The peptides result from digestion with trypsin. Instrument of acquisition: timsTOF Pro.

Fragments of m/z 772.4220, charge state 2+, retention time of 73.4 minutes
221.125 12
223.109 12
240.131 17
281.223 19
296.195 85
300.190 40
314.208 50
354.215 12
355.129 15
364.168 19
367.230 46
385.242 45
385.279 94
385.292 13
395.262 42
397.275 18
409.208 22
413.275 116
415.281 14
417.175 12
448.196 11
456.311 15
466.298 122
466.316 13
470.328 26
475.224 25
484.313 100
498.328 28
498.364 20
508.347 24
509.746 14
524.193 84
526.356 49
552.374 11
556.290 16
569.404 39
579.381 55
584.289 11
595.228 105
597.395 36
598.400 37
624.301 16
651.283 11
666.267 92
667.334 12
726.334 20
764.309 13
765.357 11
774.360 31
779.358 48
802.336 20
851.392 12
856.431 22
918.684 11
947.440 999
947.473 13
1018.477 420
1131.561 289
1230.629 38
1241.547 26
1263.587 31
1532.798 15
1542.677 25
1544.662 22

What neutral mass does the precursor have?
It is 1542.829 Da, since (m/z − 1.00728) × 2 gives that value.

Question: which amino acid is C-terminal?
Lysine [K].

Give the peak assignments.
{"364.168": "y3", "524.193": "y4", "595.228": "y5", "666.267": "y6", "779.358": "y7", "947.440": "y9", "1018.477": "y10", "509.746": "y10++", "1131.561": "y11", "1230.629": "y12", "314.208": "b3", "413.275": "b4", "526.356": "b5", "597.395": "b6", "296.195": "b3-H2O", "395.262": "b4-H2O", "508.347": "b5-H2O", "579.381": "b6-H2O", "385.279": "a4", "498.364": "a5", "569.404": "a6", "240.131": "int APA", "300.190": "int SLV"}

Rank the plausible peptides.
1) ISLVLAPALAAC(+57.02)GC(+57.02)K - 0.99

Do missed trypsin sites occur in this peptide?
No missed cleavages.

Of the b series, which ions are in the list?
b3, b4, b5 and b6.

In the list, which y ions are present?
y3, y4, y5, y6, y7, y9, y10, y11 and y12.